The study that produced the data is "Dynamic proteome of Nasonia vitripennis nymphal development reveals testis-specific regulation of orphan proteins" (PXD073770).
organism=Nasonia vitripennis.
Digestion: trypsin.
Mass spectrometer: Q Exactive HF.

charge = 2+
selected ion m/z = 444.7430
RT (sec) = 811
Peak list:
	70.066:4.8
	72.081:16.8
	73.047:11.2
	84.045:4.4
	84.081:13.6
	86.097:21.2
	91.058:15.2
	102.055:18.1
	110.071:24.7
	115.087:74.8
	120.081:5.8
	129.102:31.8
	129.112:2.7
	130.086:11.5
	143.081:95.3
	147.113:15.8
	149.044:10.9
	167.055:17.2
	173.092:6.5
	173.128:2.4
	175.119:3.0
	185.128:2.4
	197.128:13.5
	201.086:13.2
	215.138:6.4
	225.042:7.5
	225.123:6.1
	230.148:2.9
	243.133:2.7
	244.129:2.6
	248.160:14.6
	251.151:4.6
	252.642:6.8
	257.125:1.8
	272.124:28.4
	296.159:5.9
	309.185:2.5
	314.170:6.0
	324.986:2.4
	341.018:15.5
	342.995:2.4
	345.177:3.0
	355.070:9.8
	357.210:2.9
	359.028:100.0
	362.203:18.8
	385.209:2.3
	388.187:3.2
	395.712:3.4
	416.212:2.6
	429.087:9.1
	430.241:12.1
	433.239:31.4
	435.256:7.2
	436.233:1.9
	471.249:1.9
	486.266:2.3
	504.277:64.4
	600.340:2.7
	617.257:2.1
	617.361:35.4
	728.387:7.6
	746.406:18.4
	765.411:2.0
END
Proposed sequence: AAELAANTK, probability 99%
Modified residues: none
Share of listed intensity explained: 65%
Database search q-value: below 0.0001
Protein's organism: Nasonia vitripennis
Measured neutral mass: 887.471 Da
Interpreted peaks:
147.11	y1+ +K
248.16	y2+ +T
362.20	y3+ +N
433.24	y4+ +A
504.28	y5+ +A
252.64	y5++
617.36	y6+ +L
309.19	y6++
746.41	y7+ +E
143.08	b2+ +AA
272.12	b3+ +E
385.21	b4+ +L
129.10	y1-H2O+
130.09	y1-NH3+
230.15	y2-H2O+
345.18	y3-NH3+
416.21	y4-NH3+
486.27	y5-H2O+
600.34	y6-NH3+
728.39	y7-H2O+
115.09	a2+
244.13	a3+
357.21	a4+
436.23	precursor-NH3++
173.09	AE-CO internal
185.13	LA internal
201.09	AE internal
215.14	EL-CO internal
225.12	EL-H2O internal
243.13	EL internal
257.13	AAN internal
296.16	AEL-H2O internal
314.17	AEL internal
84.05	Imm-E-H2O
84.08	Imm-K-NH3
86.10	Imm-L/I
102.06	Imm-E